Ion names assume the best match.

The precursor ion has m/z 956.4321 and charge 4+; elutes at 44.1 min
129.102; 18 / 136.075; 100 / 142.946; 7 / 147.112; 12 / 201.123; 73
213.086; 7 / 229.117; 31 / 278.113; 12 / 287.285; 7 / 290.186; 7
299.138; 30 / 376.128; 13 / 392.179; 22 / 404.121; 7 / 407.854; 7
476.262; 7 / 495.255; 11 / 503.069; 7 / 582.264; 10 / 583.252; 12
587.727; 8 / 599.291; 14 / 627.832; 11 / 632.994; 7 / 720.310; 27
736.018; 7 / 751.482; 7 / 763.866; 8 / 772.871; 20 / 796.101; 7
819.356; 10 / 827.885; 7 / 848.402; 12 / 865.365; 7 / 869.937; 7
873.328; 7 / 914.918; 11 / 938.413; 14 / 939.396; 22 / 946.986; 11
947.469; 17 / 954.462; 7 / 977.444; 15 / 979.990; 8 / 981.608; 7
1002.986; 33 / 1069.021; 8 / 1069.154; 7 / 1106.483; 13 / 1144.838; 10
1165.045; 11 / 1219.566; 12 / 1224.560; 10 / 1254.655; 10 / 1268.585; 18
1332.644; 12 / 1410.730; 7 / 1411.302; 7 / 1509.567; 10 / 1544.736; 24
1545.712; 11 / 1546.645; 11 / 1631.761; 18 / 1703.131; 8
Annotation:
ion	m/z
y1	147.112
y4	583.252
y5	720.310
y6	848.402
y7	977.444
y8	1106.483
y9	1219.566
y10	1332.644
y12	1544.736
y12^2+	772.871
y13	1631.761
y15^2+	954.462
y16^2+	1002.986
y21^2+	1268.585
b2	229.117
b3	392.179
y1-18	129.102
y12-18^2+	763.866
a2	201.123
internal PD	213.086
internal YN	278.113
internal NNM[+15.9949]	376.128
internal C[+57.0215]GGE	404.121
Imm-Y	136.075
Putative peptide: DIYYNNM[+15.9949]EEVC[+57.0215]GGEKPYLSPDILEEKHC[+57.0215]EFK - 0.99
Mods: oxidation on M7, carbamidomethylation on C11 and carbamidomethylation on C28; Elemental formula: C167H248N40O57S3; Monoisotopic mass: 3821.6899 Da; Intensity explained: 57%; Bonds covered: 15 of 30; Taxon: Homo sapiens; Observed mass: 3821.699 Da

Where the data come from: The analysed material came from Homo sapiens. Conditions of this sample: clinical group: histologically normal; time: fetal; material: testis; extract: basic reversed-phase peptide fractionation; method: basic reversed-phase fractionation, LTQ Orbitrap Elite; fraction: 21. Proteins were cut into peptides with trypsin. Fragmented using HCD.